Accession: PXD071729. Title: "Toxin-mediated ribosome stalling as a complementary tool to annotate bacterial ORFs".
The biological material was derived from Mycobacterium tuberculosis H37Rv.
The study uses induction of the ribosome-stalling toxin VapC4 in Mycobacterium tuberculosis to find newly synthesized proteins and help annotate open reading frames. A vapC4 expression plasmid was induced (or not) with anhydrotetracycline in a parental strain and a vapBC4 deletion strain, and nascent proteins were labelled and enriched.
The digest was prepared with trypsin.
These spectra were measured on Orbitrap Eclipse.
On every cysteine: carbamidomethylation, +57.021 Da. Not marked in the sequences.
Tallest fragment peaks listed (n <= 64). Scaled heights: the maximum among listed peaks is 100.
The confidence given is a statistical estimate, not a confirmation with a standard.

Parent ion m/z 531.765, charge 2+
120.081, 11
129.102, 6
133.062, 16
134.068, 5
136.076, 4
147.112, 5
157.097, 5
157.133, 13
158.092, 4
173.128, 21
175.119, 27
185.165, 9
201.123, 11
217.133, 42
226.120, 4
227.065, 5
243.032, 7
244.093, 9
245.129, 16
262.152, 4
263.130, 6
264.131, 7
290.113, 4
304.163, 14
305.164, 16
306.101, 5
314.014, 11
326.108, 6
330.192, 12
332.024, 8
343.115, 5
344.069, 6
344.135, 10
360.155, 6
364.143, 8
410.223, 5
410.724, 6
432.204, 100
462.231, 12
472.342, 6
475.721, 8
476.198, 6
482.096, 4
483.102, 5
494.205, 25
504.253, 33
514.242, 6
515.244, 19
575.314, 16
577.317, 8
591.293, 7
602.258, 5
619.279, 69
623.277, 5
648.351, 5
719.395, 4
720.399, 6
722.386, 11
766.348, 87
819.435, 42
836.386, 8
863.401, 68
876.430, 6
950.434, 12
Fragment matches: y1 = 175.119, y2 = 304.163, y4 = 462.231, y5 = 575.314, y6 = 722.386, y7 = 819.435, y7(2+) = 410.223, b2 = 244.093, y1-NH3 = 158.092, b2-NH3 = 227.065, immonium F = 120.081
Proposed sequence: DQPFITGER
Match confidence: 99%
Other contenders: none in contention
Modified residues: none
Explained intensity: 17%
Cleavages seen: 6 of 8
Species: Mycobacterium tuberculosis
Measured neutral mass: 1061.515 Da
Probably co-isolated: ISPFDNQSR, charge 2, m/z 532.26; its peaks: b2 = 201.123, y2 = 262.152, y4 = 504.253, y5 = 619.279, y6 = 766.348, y7 = 863.401, y8 = 950.434